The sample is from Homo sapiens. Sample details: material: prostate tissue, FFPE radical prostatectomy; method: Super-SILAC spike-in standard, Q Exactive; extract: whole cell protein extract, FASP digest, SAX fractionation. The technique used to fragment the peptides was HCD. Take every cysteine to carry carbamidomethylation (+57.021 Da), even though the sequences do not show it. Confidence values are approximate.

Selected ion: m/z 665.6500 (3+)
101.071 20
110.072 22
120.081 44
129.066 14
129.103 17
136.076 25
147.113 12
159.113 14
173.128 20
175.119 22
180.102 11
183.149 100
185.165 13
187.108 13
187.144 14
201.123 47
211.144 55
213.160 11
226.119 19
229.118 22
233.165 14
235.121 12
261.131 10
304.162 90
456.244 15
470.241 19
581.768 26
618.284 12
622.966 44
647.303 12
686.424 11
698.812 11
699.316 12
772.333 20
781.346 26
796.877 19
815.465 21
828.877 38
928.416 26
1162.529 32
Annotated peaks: 175.119 y1 +R, 304.162 y2 +E, 618.284 y5 +QAD, 781.346 y6 +Y, 928.416 y7 +F, 1162.529 y9 +PH, 581.768 y9++, 698.812 y11++ +SF, 772.333 y12++ +M[Oxidation], 828.877 y13++ +I, 622.966 y15+++ +PI, 129.066 b2 +GA, 226.119 b3 +P, 796.877 y13-CH4SO++, 101.071 a2, 183.149 int(PI-CO), 211.144 int(PI), 235.121 int(PH), 110.072 H immonium, 120.081 F immonium, 136.076 Y immonium, 699.316 y11++ M+1
Match: GAPIIM[Oxidation]SFPHFYQADER (prob. 99%)
Chemical formula: C91H131N23O26S
Monoisotopic mass: 1993.9356 Da
Precursor error: -3.7 ppm
Explained intensity: 70%
Source protein: Lysosome membrane protein 2 (SCARB2, Q14108)
Location: 332-348
Order not shown by the fragments: G1-A2, S7-F8, P9-H10, Q13-D15